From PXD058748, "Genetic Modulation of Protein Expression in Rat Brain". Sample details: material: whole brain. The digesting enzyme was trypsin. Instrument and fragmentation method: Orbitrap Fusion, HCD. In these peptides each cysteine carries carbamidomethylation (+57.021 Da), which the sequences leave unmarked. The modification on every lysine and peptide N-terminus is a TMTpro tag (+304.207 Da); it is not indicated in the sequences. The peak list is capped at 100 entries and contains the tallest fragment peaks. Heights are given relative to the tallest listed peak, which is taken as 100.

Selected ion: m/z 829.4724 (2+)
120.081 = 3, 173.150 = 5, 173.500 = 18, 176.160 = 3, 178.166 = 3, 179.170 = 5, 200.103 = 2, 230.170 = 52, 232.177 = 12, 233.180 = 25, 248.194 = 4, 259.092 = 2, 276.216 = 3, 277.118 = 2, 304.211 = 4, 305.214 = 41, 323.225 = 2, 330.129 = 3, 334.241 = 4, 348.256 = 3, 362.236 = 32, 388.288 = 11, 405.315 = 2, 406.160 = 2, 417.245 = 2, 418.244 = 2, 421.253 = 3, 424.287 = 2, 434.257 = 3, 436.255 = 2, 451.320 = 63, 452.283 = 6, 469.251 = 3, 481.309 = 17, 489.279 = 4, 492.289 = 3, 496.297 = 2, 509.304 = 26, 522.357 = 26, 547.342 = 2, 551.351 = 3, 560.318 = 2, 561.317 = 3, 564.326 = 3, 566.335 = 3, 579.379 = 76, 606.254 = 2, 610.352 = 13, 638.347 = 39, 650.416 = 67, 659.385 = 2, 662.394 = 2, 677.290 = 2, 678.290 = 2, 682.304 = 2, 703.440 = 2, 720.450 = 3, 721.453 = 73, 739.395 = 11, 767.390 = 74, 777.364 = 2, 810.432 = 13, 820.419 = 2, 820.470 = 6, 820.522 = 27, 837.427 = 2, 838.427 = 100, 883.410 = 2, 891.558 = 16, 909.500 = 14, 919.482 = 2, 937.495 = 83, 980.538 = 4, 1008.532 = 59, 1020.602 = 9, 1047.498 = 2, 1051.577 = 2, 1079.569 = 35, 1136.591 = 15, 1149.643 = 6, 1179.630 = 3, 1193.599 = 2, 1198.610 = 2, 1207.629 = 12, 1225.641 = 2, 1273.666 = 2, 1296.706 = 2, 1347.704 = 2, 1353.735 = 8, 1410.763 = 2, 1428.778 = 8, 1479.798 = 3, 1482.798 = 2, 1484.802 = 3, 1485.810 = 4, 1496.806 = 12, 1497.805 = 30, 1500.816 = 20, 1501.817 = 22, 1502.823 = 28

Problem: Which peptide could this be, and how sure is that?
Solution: GFEEAVAAGAK
Confidence in the match: 99%

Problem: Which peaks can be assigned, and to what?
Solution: F immonium at 120.08, int(AAG) at 200.10, int(EE) at 259.09, int(FE) at 277.12, whole tag at 305.21, int(EEA) at 330.13, a1 at 334.24, b1 at 362.24, int(FEE) at 406.16, y1 at 451.32, a2 at 481.31, b2 at 509.30, y2 at 522.36, y3 at 579.38, a3 at 610.35, b3 at 638.35, y4 at 650.42, y5 at 721.45, a4 at 739.40, b4 at 767.39, a5 at 810.43, b5-H2O at 820.42, precursor-H2O^2 at 820.47, y6 at 820.52, b5 at 838.43, y7 at 891.56, a6 at 909.50, b6-H2O at 919.48, b6 at 937.50, a7 at 980.54, b7 at 1008.53, y8 at 1020.60, a8 at 1051.58, b8 at 1079.57, b9 at 1136.59, y9 at 1149.64, a10 at 1179.63, b10 at 1207.63, y10 at 1296.71

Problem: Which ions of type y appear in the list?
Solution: y1, y2, y3, y4, y5, y6, y7, y8, y9 and y10.